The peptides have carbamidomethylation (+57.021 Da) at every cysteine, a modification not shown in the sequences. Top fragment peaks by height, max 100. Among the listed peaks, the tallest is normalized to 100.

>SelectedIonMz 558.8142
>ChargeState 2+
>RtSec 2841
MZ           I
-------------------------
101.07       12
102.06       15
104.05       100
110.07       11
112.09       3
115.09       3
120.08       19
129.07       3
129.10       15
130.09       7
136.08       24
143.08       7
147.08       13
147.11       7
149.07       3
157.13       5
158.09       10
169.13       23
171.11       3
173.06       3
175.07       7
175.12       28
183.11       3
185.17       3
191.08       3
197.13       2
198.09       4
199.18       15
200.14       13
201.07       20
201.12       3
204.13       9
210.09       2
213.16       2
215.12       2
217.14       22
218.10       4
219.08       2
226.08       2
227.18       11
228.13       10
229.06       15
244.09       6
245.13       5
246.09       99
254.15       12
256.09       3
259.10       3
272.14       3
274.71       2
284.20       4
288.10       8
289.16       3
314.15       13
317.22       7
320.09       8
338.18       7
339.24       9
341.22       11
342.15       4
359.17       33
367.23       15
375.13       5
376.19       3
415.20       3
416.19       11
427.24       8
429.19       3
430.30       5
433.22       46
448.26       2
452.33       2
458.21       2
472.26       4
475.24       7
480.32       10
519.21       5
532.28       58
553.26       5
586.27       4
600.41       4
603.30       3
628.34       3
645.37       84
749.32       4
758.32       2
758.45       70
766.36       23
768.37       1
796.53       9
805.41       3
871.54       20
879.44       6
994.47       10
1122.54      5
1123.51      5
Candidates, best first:
1. MNILLVGSGGR, very strong
Chemical formula: C47H85N15O14S
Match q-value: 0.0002
Protein match: Phosphoribosylamine--glycine ligase (purD, S6A8N4)
Position in protein: 1-11
Measured neutral mass: 1115.614 Da
Assigned peaks: immonium M at 104.05, immonium R-NH3 at 112.09, y1-NH3 at 158.09, y1 at 175.12, internal LV-CO at 185.17, internal IL-CO at 199.18, internal NI-CO at 200.14, internal LV at 213.16, y2-NH3 at 215.12, a2 at 218.10, internal IL at 227.18, internal NI at 228.13, b2-NH3 at 229.06, b2 at 246.09, internal GSGG at 259.10, y3-NH3 at 272.14, y3 at 289.16, internal NIL at 341.22, b3-NH3 at 342.15, b3 at 359.17, y4 at 376.19, y5-H2O at 415.20, y5-NH3 at 416.19, y5 at 433.22, b4 at 472.26, y6 at 532.28, y7-NH3 at 628.34, y7 at 645.37, y8 at 758.45, y9 at 871.54

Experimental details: The sample: organism: Treponema pedis; material: cell pellet. The sample was digested using trypsin. The instrument was Q Exactive.